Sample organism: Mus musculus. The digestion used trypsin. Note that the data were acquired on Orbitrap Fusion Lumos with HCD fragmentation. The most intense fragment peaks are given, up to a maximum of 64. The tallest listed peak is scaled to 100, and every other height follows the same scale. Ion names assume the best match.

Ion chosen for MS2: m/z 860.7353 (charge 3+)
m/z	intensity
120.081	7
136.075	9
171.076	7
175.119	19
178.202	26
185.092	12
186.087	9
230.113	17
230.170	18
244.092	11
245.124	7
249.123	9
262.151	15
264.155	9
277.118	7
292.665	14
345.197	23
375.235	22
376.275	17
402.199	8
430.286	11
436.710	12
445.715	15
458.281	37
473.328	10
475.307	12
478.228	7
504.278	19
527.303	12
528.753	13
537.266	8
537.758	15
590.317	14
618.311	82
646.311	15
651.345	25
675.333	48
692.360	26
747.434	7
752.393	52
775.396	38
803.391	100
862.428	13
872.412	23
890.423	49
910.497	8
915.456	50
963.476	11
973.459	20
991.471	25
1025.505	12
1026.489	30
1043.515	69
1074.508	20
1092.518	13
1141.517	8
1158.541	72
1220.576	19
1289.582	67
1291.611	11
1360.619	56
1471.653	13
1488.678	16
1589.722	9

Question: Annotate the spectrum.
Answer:
mz,ion
175.12,y1 +R
262.15,y2 +S
375.24,y3 +L
504.28,y4 +E
651.35,y5 +F
752.39,y6 +T
915.46,y7 +Y
1043.52,y8 +Q
1158.54,y9 +D
1289.58,y10 +M
1360.62,y11 +A
1488.68,y12 +Q
1589.72,y13 +T
345.20,b1 +[+229.1629]-D
458.28,b2 +L
618.31,b3 +C[+57.0215]
675.33,b4 +G
803.39,b5 +Q
890.42,b6 +S
991.47,b7 +T
1092.52,b8 +T
1220.58,b9 +Q
1291.61,b10 +A
245.12,y2-NH3
1025.51,y8-H2O
1026.49,y8-NH3
1141.52,y9-NH3
1471.65,y12-NH3
872.41,b6-H2O
973.46,b7-H2O
1074.51,b8-H2O
430.29,a2
590.32,a3
775.40,a5
862.43,a6
963.48,a7
186.09,internal GQ
230.11,internal TQ
244.09,internal DQ
249.12,internal TF
277.12,internal FE
402.20,internal TTQA
120.08,Imm-F
136.08,Imm-Y
230.17,tag ion

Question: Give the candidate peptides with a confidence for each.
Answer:
1. [+229.1629]-DLC[+57.0215]GQSTTQAMDQYTFELSR 0.99

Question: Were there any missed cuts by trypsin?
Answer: It has none.